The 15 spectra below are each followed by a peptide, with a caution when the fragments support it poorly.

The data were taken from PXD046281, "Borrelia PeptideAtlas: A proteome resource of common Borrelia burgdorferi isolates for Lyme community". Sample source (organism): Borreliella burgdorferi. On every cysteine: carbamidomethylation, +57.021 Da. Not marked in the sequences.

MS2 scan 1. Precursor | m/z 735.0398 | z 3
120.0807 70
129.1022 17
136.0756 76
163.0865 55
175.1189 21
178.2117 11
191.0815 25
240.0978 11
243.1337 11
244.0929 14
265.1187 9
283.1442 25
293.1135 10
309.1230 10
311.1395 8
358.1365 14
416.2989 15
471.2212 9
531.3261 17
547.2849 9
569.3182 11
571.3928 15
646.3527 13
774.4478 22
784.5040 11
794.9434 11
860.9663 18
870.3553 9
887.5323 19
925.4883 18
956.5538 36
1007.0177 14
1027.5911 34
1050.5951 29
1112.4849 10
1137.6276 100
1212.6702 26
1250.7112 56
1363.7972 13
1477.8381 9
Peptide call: (ac)-FYEDQNLISYLKDDIKR selected as M+1 (99%)
Share of listed intensity explained: 64%; Precursor neutral mass: 2202.098 Da (M+1 peak); Stretches of unproven order: D4-Q5, I15-K16
Fragment annotation:
120.0807	imm(F)
136.0756	imm(Y)
175.1189	y1
244.0929	internal DQ
265.1187	internal YE-CO
293.1135	internal YE
358.1365	internal DQN
416.2989	y3
471.2212	internal DQNL
531.3261	y4
569.3182	y9++
646.3527	y5
774.4478	y6
794.9434	y13-NH3++
860.9663	y14++
887.5323	y7
925.4883	y15++
1007.0177	y16++
1050.5951	y8
1137.6276	y9
1250.7112	y10
1363.7972	y11
1477.8381	y12

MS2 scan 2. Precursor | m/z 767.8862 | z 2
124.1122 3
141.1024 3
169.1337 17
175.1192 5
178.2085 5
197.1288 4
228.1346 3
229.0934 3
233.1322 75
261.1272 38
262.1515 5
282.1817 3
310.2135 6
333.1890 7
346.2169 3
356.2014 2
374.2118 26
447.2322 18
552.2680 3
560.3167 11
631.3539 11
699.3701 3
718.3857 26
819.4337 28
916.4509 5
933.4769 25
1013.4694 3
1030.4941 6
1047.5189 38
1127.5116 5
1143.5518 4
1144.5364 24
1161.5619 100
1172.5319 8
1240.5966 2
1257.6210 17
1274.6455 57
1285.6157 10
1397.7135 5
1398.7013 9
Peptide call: unassigned
Precursor neutral mass: 1533.758 Da

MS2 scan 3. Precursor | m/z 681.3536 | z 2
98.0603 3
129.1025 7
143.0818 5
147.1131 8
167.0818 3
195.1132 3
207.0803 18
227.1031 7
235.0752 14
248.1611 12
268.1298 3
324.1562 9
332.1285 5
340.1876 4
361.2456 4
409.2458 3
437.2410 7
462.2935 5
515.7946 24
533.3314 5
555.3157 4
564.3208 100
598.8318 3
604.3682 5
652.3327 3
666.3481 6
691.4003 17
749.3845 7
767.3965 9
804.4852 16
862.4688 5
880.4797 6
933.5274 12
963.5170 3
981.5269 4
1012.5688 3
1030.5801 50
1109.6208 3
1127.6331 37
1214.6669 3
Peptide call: M(ox)SPPEISAATLTK (99%)
Error: +1.3 ppm; Share of listed intensity explained: 88%; Precursor neutral mass: 1360.693 Da; Stretches of unproven order: none
Fragment annotation:
129.1025	y1-H2O
143.0818	internal AA
147.1131	y1
195.1132	internal PP
207.0803	a2
227.1031	internal PE
235.0752	b2
248.1611	y2
268.1298	b3-CH4SO
324.1562	internal PPE
332.1285	b3
340.1876	internal PEI
361.2456	y3
437.2410	internal PPEI
462.2935	y4
515.7946	y10++
533.3314	y5
555.3157	y11-H2O++
564.3208	y11++
598.8318	y12-H2O++
604.3682	y6
691.4003	y7
804.4852	y8
933.5274	y9
1012.5688	y10-H2O
1030.5801	y10
1109.6208	y11-H2O
1127.6331	y11
1214.6669	y12

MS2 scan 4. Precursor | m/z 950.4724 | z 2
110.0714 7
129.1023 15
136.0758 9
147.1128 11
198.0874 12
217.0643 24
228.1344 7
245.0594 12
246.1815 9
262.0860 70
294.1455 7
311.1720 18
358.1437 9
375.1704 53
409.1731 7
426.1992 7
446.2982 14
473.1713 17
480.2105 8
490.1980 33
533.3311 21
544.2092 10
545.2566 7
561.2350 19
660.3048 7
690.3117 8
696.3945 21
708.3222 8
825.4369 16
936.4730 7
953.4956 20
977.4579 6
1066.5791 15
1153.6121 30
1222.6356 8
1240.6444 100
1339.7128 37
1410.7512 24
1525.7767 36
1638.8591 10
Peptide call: M(ox)NLDAVSSLQEYSSLVK (99%)
Error: +0.4 ppm; Share of listed intensity explained: 89%; Precursor neutral mass: 1898.930 Da; Stretches of unproven order: M1-N2, S14-L15
Fragment annotation:
129.1023	y1-H2O
136.0758	imm(Y)
147.1128	y1
198.0874	b2-CH4SO
228.1344	internal NL
245.0594	b2-NH3
246.1815	y2
262.0860	b2
311.1720	b3-CH4SO
358.1437	b3-NH3
375.1704	b3
426.1992	b4-CH4SO
446.2982	y4
473.1713	b4-NH3
490.1980	b4
533.3311	y5
544.2092	b5-NH3
561.2350	b5
660.3048	b6
696.3945	y6
825.4369	y7
936.4730	y8-NH3
953.4956	y8
1066.5791	y9
1153.6121	y10
1222.6356	y11-H2O
1240.6444	y11
1339.7128	y12
1410.7512	y13
1525.7767	y14
1638.8591	y15

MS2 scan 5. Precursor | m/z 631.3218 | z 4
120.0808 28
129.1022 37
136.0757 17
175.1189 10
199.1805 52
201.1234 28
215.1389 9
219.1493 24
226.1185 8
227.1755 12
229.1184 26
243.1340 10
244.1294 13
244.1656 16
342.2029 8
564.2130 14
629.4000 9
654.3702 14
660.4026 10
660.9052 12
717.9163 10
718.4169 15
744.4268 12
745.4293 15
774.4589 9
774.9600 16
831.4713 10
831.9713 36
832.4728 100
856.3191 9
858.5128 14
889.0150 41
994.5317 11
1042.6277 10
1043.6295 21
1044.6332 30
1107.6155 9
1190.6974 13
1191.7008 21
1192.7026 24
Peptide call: no peptide assigned
Precursor neutral mass: 2521.258 Da

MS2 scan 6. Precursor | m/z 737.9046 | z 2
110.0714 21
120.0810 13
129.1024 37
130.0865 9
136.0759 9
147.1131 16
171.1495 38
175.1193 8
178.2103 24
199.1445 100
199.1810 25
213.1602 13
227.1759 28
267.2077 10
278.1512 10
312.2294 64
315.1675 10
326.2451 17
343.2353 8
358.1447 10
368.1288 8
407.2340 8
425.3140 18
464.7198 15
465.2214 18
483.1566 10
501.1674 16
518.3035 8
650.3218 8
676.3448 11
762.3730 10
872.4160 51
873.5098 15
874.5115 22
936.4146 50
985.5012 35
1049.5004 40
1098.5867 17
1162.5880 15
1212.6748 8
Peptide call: VVILLGNDDQM(ox)IK selected as M+1 (99%)
Share of listed intensity explained: 70%; Precursor neutral mass: 1473.795 Da (M+1 peak); Stretches of unproven order: G6-D8, D9-Q10, M11-I12
Fragment annotation:
129.1024	y1-H2O
130.0865	y1-NH3
147.1131	y1
171.1495	a2
199.1445	b2
199.1810	internal IL-CO
213.1602	internal VI
227.1759	internal IL
312.2294	b3
326.2451	internal VIL
343.2353	y3-CH4SO
407.2340	y3
425.3140	b4
650.3218	y5
872.4160	y8-CH4SO
936.4146	y8
985.5012	y9-CH4SO
1049.5004	y9
1098.5867	y10-CH4SO
1162.5880	y10

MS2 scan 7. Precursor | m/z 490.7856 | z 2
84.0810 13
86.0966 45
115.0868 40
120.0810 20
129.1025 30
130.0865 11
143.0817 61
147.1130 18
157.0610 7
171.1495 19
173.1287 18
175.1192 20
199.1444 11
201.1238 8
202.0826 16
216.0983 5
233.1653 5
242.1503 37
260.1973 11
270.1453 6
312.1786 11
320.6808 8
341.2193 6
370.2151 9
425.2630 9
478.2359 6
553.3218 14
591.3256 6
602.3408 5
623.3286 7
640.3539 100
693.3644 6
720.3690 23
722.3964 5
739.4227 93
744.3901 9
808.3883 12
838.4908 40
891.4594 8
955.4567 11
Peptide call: (ac)-VVVSQIHR selected as M+1 (90%)
Share of listed intensity explained: 55%; Precursor neutral mass: 979.557 Da (M+1 peak); Stretches of unproven order: none
Fragment annotation:
86.0966	imm(L/I)
171.1495	internal VV-CO
175.1192	y1
199.1444	internal VV
216.0983	internal SQ
242.1503	internal QI
312.1786	y2
320.6808	y5++
370.2151	y6++
425.2630	y3
553.3218	y4
623.3286	y5-NH3
640.3539	y5
722.3964	y6-NH3
739.4227	y6
838.4908	y7

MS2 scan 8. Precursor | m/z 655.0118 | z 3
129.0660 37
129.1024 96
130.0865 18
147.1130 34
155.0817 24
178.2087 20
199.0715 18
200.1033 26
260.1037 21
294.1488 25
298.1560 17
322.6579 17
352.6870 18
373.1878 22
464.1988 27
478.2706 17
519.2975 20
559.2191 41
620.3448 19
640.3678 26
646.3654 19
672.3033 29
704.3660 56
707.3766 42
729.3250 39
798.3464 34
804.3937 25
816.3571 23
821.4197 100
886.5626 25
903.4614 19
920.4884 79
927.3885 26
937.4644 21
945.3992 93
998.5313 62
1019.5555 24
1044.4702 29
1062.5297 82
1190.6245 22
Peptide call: none found
Precursor neutral mass: 1962.014 Da

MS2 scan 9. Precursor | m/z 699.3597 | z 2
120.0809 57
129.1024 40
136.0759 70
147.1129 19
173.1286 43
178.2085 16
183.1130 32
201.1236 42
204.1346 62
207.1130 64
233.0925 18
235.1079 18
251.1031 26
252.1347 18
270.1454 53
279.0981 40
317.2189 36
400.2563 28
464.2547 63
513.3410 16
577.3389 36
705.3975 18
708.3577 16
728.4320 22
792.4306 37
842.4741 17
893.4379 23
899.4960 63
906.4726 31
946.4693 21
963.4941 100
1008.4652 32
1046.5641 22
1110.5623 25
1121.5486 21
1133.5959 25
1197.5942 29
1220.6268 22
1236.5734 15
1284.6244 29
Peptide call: ISSFGNSQIM(ox)IGK (99%)
Error: +2.0 ppm; Share of listed intensity explained: 78%; Precursor neutral mass: 1396.705 Da; Stretches of unproven order: none
Fragment annotation:
120.0809	imm(F)
129.1024	y1-H2O
147.1129	y1
173.1286	a2
183.1130	b2-H2O
201.1236	b2
204.1346	y2
207.1130	internal SF-CO
235.1079	internal SF
270.1454	b3-H2O
317.2189	y3
400.2563	y4-CH4SO
464.2547	y4
513.3410	y5-CH4SO
577.3389	y5
705.3975	y6
728.4320	y7-CH4SO
792.4306	y7
842.4741	y8-CH4SO
899.4960	y9-CH4SO
906.4726	y8
946.4693	y9-NH3
963.4941	y9
1046.5641	y10-CH4SO
1110.5623	y10
1133.5959	y11-CH4SO
1197.5942	y11
1220.6268	y12-CH4SO
1284.6244	y12

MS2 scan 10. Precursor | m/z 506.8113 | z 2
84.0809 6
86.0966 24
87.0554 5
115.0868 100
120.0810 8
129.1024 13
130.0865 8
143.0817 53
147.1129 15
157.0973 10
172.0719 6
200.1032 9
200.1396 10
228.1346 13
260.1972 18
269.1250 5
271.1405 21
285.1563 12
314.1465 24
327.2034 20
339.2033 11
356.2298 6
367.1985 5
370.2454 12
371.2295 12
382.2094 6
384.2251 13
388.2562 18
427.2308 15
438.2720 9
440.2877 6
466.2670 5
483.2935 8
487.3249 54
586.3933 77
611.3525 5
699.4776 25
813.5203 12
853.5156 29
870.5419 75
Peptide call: (ac)-VGNIVVQIK selected as M+1 (90%)
Share of listed intensity explained: 62%; Precursor neutral mass: 1011.608 Da (M+1 peak); Stretches of unproven order: none
Fragment annotation:
84.0809	imm(K-NH3)
86.0966	imm(L/I)
87.0554	imm(N)
129.1024	y1-H2O
130.0865	y1-NH3
147.1129	y1
172.0719	internal GN
200.1396	internal NI-CO
228.1346	internal NI
260.1972	y2
285.1563	a3
327.2034	internal NIV
370.2454	y3-H2O
371.2295	y3-NH3
384.2251	internal GNIV
388.2562	y3
440.2877	internal IVVQ
487.3249	y4
586.3933	y5
699.4776	y6
813.5203	y7
853.5156	y8-NH3
870.5419	y8

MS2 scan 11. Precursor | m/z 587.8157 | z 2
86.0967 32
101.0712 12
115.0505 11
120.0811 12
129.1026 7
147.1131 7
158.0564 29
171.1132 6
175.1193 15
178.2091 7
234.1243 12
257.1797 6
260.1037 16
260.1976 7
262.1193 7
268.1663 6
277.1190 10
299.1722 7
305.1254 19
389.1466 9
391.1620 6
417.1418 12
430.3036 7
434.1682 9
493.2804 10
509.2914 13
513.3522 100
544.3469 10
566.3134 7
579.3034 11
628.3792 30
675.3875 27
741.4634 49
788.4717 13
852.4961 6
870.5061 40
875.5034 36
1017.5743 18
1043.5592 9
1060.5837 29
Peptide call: (ac)-N(deam)FELDPIKR (45%); alternatively (ac)-NFELDPIKR selected as M+1 (45%)
Precursor neutral mass: 1173.617 Da
Fragment annotation (first sequence):
86.0967	imm(L/I)
120.0811	imm(F)
175.1193	y1
257.1797	y4++
277.1190	a2
509.2914	y8++
513.3522	y4
628.3792	y5
741.4634	y6
852.4961	y7-H2O
870.5061	y7
1017.5743	y8

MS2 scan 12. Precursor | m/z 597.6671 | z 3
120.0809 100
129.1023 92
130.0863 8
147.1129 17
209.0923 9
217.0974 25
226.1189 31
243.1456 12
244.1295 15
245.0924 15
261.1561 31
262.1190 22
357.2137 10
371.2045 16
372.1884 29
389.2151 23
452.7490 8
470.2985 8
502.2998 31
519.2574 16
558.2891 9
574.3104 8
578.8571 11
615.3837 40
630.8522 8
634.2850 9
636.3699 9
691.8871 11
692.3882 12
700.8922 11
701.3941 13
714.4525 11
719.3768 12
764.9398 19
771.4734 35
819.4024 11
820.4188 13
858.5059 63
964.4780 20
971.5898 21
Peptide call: no confident match
Precursor neutral mass: 1789.979 Da

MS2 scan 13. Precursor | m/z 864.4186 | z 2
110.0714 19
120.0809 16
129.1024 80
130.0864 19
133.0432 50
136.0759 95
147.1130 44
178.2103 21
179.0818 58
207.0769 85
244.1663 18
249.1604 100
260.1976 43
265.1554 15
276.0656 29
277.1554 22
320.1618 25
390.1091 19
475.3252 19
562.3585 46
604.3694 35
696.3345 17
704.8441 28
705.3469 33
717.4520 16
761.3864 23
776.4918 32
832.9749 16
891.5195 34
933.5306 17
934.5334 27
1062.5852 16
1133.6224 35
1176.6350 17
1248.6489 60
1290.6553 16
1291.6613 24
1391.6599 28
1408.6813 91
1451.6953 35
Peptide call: (ac)-YICDNQDTISSKLK selected as M+1 (99%)
Share of listed intensity explained: 58%; Precursor neutral mass: 1726.823 Da (M+1 peak); Stretches of unproven order: N5-Q6, T8-I9, S11-K12
Fragment annotation:
129.1024	y1-H2O
130.0864	y1-NH3
133.0432	imm(C(cam))
136.0759	imm(Y)
147.1130	y1
260.1976	y2
276.0656	internal CD
390.1091	internal CDN
475.3252	y4
562.3585	y5
696.3345	y12-NH3++
704.8441	y12++
705.3469	y12++ 13C
761.3864	y13++
776.4918	y7
891.5195	y8
1133.6224	y10
1248.6489	y11
1391.6599	y12-NH3
1408.6813	y12

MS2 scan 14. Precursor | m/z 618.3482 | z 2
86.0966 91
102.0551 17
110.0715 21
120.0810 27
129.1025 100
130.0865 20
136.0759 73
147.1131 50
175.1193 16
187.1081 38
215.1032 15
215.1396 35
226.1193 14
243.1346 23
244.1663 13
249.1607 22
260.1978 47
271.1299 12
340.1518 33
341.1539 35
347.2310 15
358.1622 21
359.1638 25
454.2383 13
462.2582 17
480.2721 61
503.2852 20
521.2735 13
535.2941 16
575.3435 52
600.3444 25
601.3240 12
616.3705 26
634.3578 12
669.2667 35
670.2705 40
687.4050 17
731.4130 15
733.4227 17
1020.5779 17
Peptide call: TIKNYLN(deam)QIK (55%); alternatively TIKNYLNQ(deam)IK (35%)
Precursor neutral mass: 1234.682 Da
Fragment annotation (first sequence):
86.0966	imm(L/I)
129.1025	y1-H2O
130.0865	y1-NH3
136.0759	imm(Y)
147.1131	y1
215.1396	b2
260.1978	y2
503.2852	y4
616.3705	y5
733.4227	b6

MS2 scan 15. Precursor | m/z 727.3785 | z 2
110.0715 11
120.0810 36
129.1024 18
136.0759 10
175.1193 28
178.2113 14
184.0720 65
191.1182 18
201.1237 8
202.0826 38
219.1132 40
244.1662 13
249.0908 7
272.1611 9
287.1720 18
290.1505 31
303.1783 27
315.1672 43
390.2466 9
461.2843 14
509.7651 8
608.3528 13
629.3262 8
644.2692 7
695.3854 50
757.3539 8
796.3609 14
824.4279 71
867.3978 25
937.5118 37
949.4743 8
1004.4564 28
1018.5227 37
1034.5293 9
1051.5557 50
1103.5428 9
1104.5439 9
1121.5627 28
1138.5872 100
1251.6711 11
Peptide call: (ac)-SALSNLESFASKR selected as M+2 (99%)
Share of listed intensity explained: 70%; Precursor neutral mass: 1452.742 Da (M+2 peak); Stretches of unproven order: S1-A2, S11-K12
Fragment annotation:
120.0810	imm(F)
175.1193	y1
184.0720	internal SN-H2O
191.1182	internal FA-CO
201.1237	internal LS
202.0826	internal SN
219.1132	internal FA
272.1611	internal ALS
287.1720	internal ASK
315.1672	internal LSN
390.2466	y3
461.2843	y4
608.3528	y5
695.3854	y6
824.4279	y7
937.5118	y8
1034.5293	y9-NH3
1051.5557	y9
1121.5627	y10-NH3
1138.5872	y10
1251.6711	y11